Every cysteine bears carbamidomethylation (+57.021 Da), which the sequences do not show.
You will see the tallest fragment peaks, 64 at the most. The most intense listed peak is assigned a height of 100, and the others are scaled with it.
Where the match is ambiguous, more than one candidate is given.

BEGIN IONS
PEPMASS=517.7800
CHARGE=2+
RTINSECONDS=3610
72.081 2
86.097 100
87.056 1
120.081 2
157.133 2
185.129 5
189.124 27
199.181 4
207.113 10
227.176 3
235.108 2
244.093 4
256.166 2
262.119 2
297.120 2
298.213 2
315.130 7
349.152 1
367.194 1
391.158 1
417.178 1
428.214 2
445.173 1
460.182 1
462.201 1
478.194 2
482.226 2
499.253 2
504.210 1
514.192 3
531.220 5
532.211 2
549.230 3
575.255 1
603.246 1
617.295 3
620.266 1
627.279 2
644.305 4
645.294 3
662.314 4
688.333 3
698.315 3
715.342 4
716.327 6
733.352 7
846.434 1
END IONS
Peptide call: SFNEALALLG, 99%
Calculated monoisotopic mass: 1033.5444 Da
Precursor mass error: +1.0 ppm
Backbone bonds with an ion: 7 of 9
Protein: Isocitrate dehydrogenase [NADP] (icd, Q0RKL6)
Protein positions: 730-739
Organism: Frankia alni
Observed mass: 1033.545 Da
Order not shown by the fragments: S1-F2, L9-G10
Labelled peaks: y2 +LG (189.124), b2 +SF (235.108), b3 +N (349.152), b4 +E (478.194), b5 +A (549.230), b6 +L (662.314), b7 +A (733.352), b8 +L (846.434), b4-H2O (460.182), b5-H2O (531.220), b6-H2O (644.305), b6-NH3 (645.294), b7-H2O (715.342), b7-NH3 (716.327), a2 (207.113), internal AL-CO (157.133), internal AL (185.129), internal LL-CO (199.181), internal LL (227.176), internal NE (244.093), internal ALA (256.166), internal FN (262.119), internal NEA-H2O (297.120), internal LAL (298.213), internal NEA (315.130), internal FNE (391.158), internal NEAL (428.214), internal FNEA (462.201), imm(L/I) (86.097), imm(N) (87.056), imm(F) (120.081)

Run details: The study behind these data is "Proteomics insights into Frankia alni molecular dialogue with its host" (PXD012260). The specimen is from Frankia alni ACN14a. Recorded for this sample: strain: ACN14a. Proteins were subjected to digestion with trypsin. The instrument in this experiment was Q Exactive.